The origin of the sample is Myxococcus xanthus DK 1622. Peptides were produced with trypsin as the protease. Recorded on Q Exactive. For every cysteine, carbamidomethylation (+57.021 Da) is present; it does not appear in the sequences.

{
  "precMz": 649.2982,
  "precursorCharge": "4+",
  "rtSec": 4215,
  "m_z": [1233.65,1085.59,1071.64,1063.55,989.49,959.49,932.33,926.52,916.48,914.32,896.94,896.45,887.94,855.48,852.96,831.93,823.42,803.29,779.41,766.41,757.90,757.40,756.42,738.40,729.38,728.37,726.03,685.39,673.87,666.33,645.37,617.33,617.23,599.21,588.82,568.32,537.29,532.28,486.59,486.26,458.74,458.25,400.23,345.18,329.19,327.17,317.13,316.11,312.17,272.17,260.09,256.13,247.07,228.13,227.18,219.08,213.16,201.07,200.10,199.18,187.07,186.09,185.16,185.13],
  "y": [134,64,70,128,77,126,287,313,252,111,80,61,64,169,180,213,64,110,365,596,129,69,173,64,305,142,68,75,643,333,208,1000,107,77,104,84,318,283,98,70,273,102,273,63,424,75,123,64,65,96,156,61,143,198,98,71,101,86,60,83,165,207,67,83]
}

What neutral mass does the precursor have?
Multiplying (m/z − 1.00728) by 4 gives a neutral mass of 2593.164 Da.

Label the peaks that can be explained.
| m/z | ion |
|---|---|
| 329.19 | y3 |
| 400.23 | y4 |
| 537.29 | y5 |
| 666.33 | y6 |
| 779.41 | y7 |
| 916.48 | y8 |
| 458.74 | y8++ |
| 1063.55 | y9 |
| 532.28 | y9++ |
| 588.82 | y10++ |
| 1233.65 | y11 |
| 617.33 | y11++ |
| 673.87 | y12++ |
| 766.41 | y14++ |
| 831.93 | y15++ |
| 896.45 | y16++ |
| 989.49 | y18++ |
| 726.03 | y20+++ |
| 247.07 | b2 |
| 617.23 | b6 |
| 803.29 | b8 |
| 932.33 | b9 |
| 312.17 | y3-NH3 |
| 729.38 | y13-NH3++ |
| 757.40 | y14-H2O++ |
| 757.90 | y14-NH3++ |
| 823.42 | y15-NH3++ |
| 887.94 | y16-NH3++ |
| 599.21 | b6-H2O |
| 914.32 | b9-H2O |
| 219.08 | a2 |
| 186.09 | int(GQ) |
| 187.07 | int(GE) |
| 256.13 | int(GPT) |
| 316.11 | int(GEE) |
| 317.13 | int(MGQ) |

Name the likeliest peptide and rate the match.
MDDGPTGEEMGQIGLFHLEHAPGR
Confidence: 0.99
Further peaks fit a co-eluting peptide: SDGIAVNAIWPR [z=2] - b3 260.09, y2 272.17, y3 458.25, y6 756.42, y7 855.48, y8 926.52